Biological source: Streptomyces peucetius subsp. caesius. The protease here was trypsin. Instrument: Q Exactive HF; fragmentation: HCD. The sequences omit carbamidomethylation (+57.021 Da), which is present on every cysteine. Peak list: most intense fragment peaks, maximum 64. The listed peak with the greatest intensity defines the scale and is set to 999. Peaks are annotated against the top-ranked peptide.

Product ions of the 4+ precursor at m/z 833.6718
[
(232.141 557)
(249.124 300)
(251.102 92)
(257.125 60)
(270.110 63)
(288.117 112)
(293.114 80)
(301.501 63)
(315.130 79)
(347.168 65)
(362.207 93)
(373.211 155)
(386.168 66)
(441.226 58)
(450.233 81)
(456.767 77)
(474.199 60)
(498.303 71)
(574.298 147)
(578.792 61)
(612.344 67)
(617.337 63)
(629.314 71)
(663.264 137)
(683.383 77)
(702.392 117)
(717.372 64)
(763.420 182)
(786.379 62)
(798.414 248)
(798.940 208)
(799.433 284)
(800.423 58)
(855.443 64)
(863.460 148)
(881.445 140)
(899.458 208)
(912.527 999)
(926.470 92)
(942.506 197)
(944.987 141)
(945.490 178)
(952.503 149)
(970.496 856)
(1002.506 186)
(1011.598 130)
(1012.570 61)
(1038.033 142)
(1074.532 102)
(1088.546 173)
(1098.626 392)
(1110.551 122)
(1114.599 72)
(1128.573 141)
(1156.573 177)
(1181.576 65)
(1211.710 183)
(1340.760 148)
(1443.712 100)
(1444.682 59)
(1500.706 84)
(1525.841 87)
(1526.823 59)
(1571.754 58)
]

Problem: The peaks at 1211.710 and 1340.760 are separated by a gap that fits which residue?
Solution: The residue mass of glutamate (E) is 129.043, which matches the gap of 129.050.

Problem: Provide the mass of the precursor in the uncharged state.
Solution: The m/z less the proton mass (1.00728), all multiplied by 4, is 3330.658 Da.

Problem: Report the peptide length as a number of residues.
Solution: A total of 30 residues.

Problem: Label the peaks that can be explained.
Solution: 232.141 y_2 +GR, 347.168 y_3 +D, 574.298 y_5 +NI, 702.392 y_6 +K, 912.527 y_8 +PL, 456.767 y_8 2+, 1011.598 y_9 +V, 1098.626 y_10 +S, 1211.710 y_11 +I, 1340.760 y_12 +E, 1525.841 y_14 +GQ, 763.420 y_14 2+, 798.940 y_15 2+ +A, 863.460 y_16 2+ +E, 944.987 y_17 2+ +Y, 1002.506 y_18 2+ +D, 1038.033 y_19 2+ +A, 1088.546 y_20 2+ +T, 1181.576 y_21 2+ +W, 498.303 b_4, 612.344 b_5 +N, 683.383 b_6 +A, 798.414 b_7 +D, 899.458 b_8 +T, 450.233 b_8 2+, 970.496 b_9 +A, 1156.573 b_10 +W, 578.792 b_10 2+, 629.314 b_11 2+ +T, 881.445 b_8-H2O, 441.226 b_8-H2O 2+, 942.506 a_9, 257.125 internal AGQ, 270.110 internal ADT-H2O, 288.117 internal ADT, 293.114 internal YE, 315.130 internal ENA, 386.168 internal EAGQ, 474.199 internal DTAW, 945.490 y_17 2+ isotope

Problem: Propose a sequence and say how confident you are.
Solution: LRVENADTAWTADYEAGQEISVPLKNIDGR [99%]

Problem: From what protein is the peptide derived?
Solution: Phosphoribosylformylglycinamidine synthase subunit PurQ (purQ, A0ABY6I7X8), residues 118 to 147.

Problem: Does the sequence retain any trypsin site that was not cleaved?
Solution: 2 missed, following R2 and K25.

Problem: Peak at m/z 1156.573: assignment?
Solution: m/z 1156.573: b_10, the first 10 residues (LRVENADTAW), charge 1+.